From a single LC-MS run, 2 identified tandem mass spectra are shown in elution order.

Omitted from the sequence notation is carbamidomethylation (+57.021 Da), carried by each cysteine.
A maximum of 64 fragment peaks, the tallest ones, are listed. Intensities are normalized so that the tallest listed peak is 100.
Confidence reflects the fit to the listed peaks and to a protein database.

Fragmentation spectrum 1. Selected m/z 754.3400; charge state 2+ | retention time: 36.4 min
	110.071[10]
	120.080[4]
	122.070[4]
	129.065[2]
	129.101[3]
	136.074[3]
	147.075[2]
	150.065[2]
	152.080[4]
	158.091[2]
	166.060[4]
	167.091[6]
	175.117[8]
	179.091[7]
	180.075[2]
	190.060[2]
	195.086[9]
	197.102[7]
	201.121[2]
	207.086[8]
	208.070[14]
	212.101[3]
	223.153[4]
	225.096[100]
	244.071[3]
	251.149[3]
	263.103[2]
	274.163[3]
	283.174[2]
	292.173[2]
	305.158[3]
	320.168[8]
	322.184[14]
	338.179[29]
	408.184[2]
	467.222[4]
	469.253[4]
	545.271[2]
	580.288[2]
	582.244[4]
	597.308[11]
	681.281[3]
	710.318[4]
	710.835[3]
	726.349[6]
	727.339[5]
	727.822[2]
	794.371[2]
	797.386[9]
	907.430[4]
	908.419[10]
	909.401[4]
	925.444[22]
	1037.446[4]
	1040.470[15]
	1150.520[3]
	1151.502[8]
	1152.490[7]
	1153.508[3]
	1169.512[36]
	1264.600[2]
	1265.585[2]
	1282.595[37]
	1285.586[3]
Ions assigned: 110.071 -> imm. H, 120.080 -> imm. F, 158.091 -> y1-NH3, 175.117 -> y1, 197.102 -> a2, 207.086 -> b2-H2O, 223.153 -> internal HI-CO, 225.096 -> b2, 251.149 -> internal HI, 305.158 -> y2-NH3, 320.168 -> b3-H2O, 322.184 -> y2, 338.179 -> b3, 467.222 -> b4, 469.253 -> y3, 580.288 -> y4-NH3, 582.244 -> b5, 597.308 -> y4, 726.349 -> y5, 797.386 -> y6, 907.430 -> y7-H2O, 908.419 -> y7-NH3, 925.444 -> y7, 1040.470 -> y8, 1151.502 -> y9-H2O, 1152.490 -> y9-NH3, 1169.512 -> y9, 1282.595 -> y10
Proposed peptide: SHIEDQAEQFFR via the M+1 peak, 90%
Observed mass: 1506.665 Da (M+1 peak)

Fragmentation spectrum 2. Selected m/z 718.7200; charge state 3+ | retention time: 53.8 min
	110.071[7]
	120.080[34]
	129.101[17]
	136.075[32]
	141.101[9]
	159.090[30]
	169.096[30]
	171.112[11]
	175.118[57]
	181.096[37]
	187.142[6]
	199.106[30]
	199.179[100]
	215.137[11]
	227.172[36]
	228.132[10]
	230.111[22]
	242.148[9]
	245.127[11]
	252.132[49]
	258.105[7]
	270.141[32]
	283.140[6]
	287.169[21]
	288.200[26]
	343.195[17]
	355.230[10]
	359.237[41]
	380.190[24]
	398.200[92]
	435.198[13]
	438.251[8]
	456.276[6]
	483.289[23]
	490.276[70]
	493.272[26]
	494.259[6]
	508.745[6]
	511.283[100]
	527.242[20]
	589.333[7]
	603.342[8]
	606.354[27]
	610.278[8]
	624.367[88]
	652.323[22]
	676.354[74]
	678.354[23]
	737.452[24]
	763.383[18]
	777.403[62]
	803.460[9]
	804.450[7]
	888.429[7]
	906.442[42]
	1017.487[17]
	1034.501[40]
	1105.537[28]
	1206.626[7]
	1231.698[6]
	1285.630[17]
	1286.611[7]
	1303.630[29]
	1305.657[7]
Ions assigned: 141.101 -> internal PA-CO, 159.090 -> imm. W, 169.096 -> internal PA, 171.112 -> internal PT-CO, 175.118 -> y1, 181.096 -> internal PT-H2O, 199.106 -> internal PT, 199.179 -> a2, 227.172 -> b2, 230.111 -> internal TQ, 242.148 -> internal QI, 252.132 -> internal PAT-H2O, 258.105 -> internal QE, 270.141 -> internal PAT, 288.200 -> y2, 343.195 -> internal TQI, 355.230 -> internal QII, 359.237 -> y3, 398.200 -> internal PATQ, 456.276 -> internal TQII, 490.276 -> y4, 508.745 -> y8-H2O^2+, 511.283 -> internal PATQI, 527.242 -> internal PTAQE, 606.354 -> b6-H2O, 624.367 -> b6, 652.323 -> y11^2+, 676.354 -> y5, 737.452 -> b7, 777.403 -> y6, 888.429 -> y7-H2O, 906.442 -> y7, 1034.501 -> y8, 1105.537 -> y9, 1285.630 -> y11-H2O, 1286.611 -> y11-NH3, 1303.630 -> y11
Proposed peptide: LLPATQIIPTAQETWMALR via the M+1 peak, 90%
Observed mass: 2153.138 Da (M+1 peak)

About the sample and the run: The material is from Homo sapiens. Fragmented using HCD.